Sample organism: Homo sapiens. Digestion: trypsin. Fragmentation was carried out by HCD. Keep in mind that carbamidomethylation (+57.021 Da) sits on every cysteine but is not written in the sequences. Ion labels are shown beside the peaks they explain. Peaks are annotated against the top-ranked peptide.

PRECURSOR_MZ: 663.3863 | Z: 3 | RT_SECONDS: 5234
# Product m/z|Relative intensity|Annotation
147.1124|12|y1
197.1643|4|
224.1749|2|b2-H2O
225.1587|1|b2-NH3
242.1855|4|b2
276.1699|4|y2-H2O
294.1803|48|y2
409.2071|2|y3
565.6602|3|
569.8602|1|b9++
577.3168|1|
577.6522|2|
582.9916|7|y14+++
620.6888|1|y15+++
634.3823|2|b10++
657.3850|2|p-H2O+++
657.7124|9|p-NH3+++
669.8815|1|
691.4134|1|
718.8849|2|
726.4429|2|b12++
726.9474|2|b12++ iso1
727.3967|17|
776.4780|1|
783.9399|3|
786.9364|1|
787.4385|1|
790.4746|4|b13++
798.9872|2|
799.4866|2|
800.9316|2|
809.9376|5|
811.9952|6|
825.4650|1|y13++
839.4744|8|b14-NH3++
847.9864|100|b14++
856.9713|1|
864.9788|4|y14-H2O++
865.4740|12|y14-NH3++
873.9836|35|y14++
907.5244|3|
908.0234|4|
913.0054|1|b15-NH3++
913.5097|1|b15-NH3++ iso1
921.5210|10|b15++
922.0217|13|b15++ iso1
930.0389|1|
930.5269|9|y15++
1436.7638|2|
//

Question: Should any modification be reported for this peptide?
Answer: No, nothing to report.

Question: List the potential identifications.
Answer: KLPFQRLVREIAQDFK
Reliability: almost certain